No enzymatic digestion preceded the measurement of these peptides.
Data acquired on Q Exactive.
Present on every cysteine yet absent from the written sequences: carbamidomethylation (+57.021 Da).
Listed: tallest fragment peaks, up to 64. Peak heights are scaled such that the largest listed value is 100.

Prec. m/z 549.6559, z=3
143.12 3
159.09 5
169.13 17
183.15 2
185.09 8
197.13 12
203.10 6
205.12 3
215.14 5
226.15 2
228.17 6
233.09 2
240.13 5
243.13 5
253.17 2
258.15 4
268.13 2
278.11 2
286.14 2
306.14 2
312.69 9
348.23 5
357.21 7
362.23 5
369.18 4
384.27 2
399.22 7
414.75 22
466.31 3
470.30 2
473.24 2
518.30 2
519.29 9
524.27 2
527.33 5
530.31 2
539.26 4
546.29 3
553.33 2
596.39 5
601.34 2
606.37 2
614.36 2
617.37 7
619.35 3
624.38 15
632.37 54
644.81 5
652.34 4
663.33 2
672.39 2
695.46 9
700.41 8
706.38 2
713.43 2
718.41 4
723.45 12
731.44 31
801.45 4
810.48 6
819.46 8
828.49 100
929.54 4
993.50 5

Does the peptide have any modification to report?
None to report.

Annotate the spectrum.
205.12 [y2], 519.29 [y5], 632.37 [y6], 731.44 [y7], 828.49 [y8], 414.75 [y8^2], 929.54 [y9], 228.17 [b2], 357.21 [b3], 470.30 [b4], 617.37 [b5], 718.41 [b6], 819.46 [b7], 614.36 [y6-18], 713.43 [y7-18], 810.48 [y8-18], 700.41 [b6-18], 801.45 [b7-18], 169.13 [int. PV-28], 185.09 [int. TT-18], 197.13 [int. PV], 203.10 [int. TT], 215.14 [int. EL-28], 240.13 [int. KE-18], 243.13 [int. EL], 258.15 [int. KE], 399.22 [int. TTPV], 466.31 [int. PVLR], 518.30 [int. KELF], 624.38 [int. PVLRAS]

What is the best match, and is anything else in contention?
VKELFTTPVLRASVS
Confidence: near certain

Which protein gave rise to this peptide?
High affinity immunoglobulin gamma Fc receptor I (Fcgr1, P26151, Mus musculus), residues 194 to 208.

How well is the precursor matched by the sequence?
The m/z calculates to 549.6540, so the error is +3.4 ppm.

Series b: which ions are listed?
b2, b3, b4, b5, b6 and b7.